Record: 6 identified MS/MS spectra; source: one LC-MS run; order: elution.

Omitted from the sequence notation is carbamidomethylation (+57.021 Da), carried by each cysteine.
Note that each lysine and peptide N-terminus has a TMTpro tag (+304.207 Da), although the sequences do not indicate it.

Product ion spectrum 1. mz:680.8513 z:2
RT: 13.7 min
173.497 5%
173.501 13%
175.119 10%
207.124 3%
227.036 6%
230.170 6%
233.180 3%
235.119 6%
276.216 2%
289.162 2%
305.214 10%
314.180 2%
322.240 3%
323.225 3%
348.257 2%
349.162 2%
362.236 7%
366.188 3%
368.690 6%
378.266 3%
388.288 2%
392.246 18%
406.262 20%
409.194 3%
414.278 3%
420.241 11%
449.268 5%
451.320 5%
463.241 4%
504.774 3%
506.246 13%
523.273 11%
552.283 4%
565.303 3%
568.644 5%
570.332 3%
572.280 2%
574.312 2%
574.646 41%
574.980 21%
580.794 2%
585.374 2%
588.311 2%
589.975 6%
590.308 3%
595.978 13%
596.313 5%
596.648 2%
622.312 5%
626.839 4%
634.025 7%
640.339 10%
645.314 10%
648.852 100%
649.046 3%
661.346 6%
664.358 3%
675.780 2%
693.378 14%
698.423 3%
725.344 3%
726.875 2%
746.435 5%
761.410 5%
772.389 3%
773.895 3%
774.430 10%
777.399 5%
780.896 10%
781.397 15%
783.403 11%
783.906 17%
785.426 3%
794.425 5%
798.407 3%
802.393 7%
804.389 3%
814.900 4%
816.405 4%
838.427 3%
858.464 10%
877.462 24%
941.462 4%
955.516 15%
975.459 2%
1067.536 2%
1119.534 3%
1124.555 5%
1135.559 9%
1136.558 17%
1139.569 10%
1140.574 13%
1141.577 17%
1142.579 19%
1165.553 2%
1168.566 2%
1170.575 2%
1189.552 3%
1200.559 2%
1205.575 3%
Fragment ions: 175.119 = y1 | 289.162 = y2 | 305.214 = whole tag | 392.246 = a1 | 409.194 = y3-NH3 | 420.241 = b1 | 506.246 = y4-NH3 | 523.273 = y4 | 648.852 = p-CH4SO 2+ | 661.346 = b4-CH4SO | 693.378 = y6 | 725.344 = b4 | 774.430 = b5-CH4SO | 777.399 = y7-NH3 | 794.425 = y7 | 838.427 = b5 | 877.462 = y8-CH4SO | 941.462 = y8 | 1168.566 = b8-H2O
Top hit: DM[Oxidation]TGLPHNR (strong, 90%)
Precursor error: -0.7 ppm
Observed mass: 1359.688 Da

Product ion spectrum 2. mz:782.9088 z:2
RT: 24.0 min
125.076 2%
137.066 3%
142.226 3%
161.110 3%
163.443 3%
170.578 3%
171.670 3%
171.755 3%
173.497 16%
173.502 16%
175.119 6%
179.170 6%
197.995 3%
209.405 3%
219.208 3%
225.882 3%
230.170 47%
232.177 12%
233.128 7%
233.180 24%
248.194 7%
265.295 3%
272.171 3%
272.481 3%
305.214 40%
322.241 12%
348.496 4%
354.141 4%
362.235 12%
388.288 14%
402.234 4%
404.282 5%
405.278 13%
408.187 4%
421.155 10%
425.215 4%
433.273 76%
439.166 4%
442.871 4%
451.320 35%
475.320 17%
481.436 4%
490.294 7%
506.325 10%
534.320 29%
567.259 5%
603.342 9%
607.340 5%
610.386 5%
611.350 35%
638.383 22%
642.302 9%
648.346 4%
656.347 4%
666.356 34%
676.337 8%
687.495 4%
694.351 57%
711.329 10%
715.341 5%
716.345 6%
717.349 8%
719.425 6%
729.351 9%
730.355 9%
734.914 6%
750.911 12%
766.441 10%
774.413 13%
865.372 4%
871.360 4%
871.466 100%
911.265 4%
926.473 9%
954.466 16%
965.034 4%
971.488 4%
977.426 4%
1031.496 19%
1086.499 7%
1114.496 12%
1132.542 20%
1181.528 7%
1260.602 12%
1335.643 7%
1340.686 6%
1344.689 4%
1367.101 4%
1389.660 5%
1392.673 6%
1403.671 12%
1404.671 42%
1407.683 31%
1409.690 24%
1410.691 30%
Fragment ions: 305.214 = whole tag | 405.278 = a1 | 421.155 = internal CPY | 433.273 = b1 | 451.320 = y1 | 506.325 = a2 | 534.320 = b2 | 611.350 = y2 | 666.356 = a3 | 676.337 = b3-H2O | 694.351 = b3 | 774.413 = y3 | 871.466 = y4 | 926.473 = a5 | 954.466 = b5 | 1031.496 = y5 | 1086.499 = a6 | 1114.496 = b6 | 1132.542 = y6
Top hit: QTCPYCK (very strong, 99%)
Precursor error: -0.3 ppm
Observed mass: 1563.803 Da

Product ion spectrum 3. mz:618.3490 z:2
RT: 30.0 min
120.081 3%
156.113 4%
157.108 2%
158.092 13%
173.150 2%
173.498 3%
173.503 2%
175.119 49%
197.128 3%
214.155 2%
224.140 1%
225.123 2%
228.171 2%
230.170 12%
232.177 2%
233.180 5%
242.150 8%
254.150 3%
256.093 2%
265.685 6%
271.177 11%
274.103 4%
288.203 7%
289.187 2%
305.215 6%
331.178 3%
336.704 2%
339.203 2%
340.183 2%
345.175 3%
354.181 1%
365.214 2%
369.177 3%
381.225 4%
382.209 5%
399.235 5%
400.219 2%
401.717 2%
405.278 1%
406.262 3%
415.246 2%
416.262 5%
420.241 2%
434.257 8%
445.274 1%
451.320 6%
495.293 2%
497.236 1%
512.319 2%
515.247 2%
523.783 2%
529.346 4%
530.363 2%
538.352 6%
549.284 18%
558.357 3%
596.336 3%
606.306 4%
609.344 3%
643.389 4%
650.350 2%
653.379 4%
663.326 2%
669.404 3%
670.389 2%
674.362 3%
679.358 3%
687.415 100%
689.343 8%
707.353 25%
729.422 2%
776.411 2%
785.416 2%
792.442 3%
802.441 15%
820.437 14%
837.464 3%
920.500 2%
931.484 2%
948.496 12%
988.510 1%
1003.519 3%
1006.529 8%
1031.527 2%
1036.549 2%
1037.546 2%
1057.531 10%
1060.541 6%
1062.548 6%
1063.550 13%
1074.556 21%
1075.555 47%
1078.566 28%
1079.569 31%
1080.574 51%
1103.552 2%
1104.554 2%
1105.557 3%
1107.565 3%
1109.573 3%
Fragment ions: 157.108 = y1-H2O | 158.092 = y1-NH3 | 175.119 = y1 | 214.155 = internal LQ-CO | 242.150 = internal LQ | 256.093 = internal DGT-H2O | 271.177 = y2-NH3 | 274.103 = internal DGT | 288.203 = y2 | 305.215 = whole tag | 399.235 = y3-NH3 | 400.219 = internal GTLQ | 406.262 = a1 | 416.262 = y3 | 434.257 = b1 | 512.319 = y4-NH3 | 529.346 = y4 | 549.284 = b2 | 606.306 = b3 | 609.344 = p-H2O 2+ | 669.404 = y6-H2O | 670.389 = y6-NH3 | 679.358 = a4 | 687.415 = y6 | 689.343 = b4-H2O | 707.353 = b4 | 785.416 = y7-NH3 | 792.442 = a5 | 802.441 = y7 | 820.437 = b5 | 920.500 = a6 | 948.496 = b6
Top hit: EDGTLQLR (very strong, 99%)
Precursor error: -0.6 ppm
Observed mass: 1234.683 Da

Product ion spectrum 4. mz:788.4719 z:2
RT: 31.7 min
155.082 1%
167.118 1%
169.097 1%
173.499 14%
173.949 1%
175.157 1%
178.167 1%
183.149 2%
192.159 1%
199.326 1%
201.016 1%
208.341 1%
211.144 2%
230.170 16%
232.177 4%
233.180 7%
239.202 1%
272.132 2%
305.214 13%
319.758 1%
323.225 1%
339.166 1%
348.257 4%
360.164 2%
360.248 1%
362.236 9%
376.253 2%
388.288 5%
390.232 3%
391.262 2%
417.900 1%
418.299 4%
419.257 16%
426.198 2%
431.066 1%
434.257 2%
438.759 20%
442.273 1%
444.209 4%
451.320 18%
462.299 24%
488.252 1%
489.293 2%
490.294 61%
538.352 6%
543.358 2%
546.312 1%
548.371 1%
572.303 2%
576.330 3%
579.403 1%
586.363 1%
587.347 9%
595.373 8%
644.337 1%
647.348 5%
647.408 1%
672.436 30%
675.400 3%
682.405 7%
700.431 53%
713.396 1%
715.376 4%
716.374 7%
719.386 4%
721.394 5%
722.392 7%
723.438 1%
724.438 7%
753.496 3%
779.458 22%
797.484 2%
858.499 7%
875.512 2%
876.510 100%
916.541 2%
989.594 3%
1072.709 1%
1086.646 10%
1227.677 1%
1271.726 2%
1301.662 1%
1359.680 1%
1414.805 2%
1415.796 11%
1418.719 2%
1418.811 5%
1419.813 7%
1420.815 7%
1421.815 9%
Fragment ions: 169.097 = internal AP | 183.149 = internal PL-CO | 211.144 = internal PL | 305.214 = whole tag | 339.166 = internal PPSG | 362.236 = b1 | 390.232 = y5 2+ | 391.262 = a2 | 419.257 = b2 | 426.198 = internal PPSGS | 438.759 = y6 2+ | 451.320 = y1 | 462.299 = a3 | 490.294 = b3 | 538.352 = y2 | 587.347 = b4 | 595.373 = y3 | 672.436 = a5 | 682.405 = y4 | 700.431 = b5 | 779.458 = y5 | 797.484 = b6 | 858.499 = y6-H2O | 876.510 = y6 | 989.594 = y7 | 1086.646 = y8
Top hit: GGAPLPPSGSK (very strong, 99%)
Precursor error: +1.0 ppm
Observed mass: 1574.929 Da

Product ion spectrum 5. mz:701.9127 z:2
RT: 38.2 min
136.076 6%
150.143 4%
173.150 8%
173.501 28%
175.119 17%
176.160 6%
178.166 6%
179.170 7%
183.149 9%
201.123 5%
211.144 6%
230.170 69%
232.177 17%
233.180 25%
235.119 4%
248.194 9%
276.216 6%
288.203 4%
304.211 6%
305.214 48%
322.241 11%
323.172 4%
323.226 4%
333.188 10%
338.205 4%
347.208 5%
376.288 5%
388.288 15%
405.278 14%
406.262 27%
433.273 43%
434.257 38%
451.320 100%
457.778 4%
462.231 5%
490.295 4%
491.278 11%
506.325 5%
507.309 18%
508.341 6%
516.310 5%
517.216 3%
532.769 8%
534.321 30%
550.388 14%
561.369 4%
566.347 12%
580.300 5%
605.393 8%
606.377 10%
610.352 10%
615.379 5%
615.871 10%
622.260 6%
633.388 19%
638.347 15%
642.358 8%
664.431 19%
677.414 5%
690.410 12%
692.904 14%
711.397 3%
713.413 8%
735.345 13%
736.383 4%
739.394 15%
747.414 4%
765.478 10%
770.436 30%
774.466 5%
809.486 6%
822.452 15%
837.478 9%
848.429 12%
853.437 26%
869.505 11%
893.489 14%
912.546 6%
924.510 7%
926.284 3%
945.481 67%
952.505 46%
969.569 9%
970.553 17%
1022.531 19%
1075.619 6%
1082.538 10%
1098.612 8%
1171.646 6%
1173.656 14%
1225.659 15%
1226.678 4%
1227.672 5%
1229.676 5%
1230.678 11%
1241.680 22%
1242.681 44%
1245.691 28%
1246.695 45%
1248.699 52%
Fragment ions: 305.214 = whole tag | 405.278 = a1 | 433.273 = b1 | 451.320 = y1 | 506.325 = a2 | 516.310 = b2-H2O | 534.321 = b2 | 566.347 = y2 | 605.393 = a3 | 615.379 = b3-H2O | 633.388 = b3 | 690.410 = b4 | 692.904 = p-H2O 2+ | 713.413 = y3 | 770.436 = y4 | 809.486 = a5 | 837.478 = b5 | 869.505 = y5 | 924.510 = a6 | 952.505 = b6 | 970.553 = y6
Top hit: QTVGFDK (very strong, 99%)
Precursor error: -0.3 ppm
Observed mass: 1401.811 Da

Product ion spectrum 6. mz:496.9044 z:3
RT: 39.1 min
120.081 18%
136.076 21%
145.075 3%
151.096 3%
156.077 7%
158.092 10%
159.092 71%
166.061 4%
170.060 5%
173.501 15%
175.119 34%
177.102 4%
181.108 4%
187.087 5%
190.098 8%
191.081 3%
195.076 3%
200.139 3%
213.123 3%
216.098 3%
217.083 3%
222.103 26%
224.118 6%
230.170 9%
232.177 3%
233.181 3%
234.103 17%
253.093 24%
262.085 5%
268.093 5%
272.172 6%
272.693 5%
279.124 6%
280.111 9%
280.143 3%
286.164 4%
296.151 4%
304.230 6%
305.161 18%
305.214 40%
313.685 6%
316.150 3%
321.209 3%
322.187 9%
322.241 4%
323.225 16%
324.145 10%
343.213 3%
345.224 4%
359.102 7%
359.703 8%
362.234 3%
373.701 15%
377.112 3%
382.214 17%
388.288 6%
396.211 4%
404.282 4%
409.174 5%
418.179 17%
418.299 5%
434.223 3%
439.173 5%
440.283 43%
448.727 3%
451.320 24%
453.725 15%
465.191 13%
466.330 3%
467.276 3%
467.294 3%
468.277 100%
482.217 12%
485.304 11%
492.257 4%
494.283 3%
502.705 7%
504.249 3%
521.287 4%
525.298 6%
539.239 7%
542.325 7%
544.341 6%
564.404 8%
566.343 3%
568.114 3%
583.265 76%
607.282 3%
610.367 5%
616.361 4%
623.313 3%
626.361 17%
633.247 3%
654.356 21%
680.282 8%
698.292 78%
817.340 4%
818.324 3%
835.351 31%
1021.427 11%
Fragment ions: 120.081 = imm F | 136.076 = imm Y | 158.092 = y1-NH3 | 159.092 = imm W | 175.119 = y1 | 217.083 = internal DT | 253.093 = internal HD | 262.085 = internal TC | 279.124 = y6 3+ | 296.151 = internal WH-CO | 305.161 = y2-NH3 | 305.214 = whole tag | 322.187 = y2 | 324.145 = internal WH | 359.102 = internal DTC-H2O | 377.112 = internal DTC | 396.211 = b3 2+ | 409.174 = y6-H2O 2+ | 418.179 = y6 2+ | 439.173 = internal WHD | 440.283 = a1 | 453.725 = b4 2+ | 465.191 = y3-NH3 | 468.277 = b1 | 482.217 = y3 | 502.705 = y7-NH3 2+ | 504.249 = b5 2+ | 583.265 = y4 | 626.361 = a2 | 654.356 = b2 | 680.282 = y5-H2O | 698.292 = y5 | 817.340 = y6-H2O | 818.324 = y6-NH3 | 835.351 = y6 | 1021.427 = y7
Top hit: YWHDTCFR (very strong, 99%)
Precursor error: -1.8 ppm
Observed mass: 1487.691 Da

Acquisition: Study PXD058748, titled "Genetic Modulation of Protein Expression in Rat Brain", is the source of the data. The sample under study is from Rattus norvegicus. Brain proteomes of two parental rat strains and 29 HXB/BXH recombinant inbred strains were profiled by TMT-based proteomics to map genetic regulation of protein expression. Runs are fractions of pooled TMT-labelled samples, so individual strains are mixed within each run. Protease: trypsin. Mass spectrometer: Orbitrap Fusion. Fragmentation method: HCD.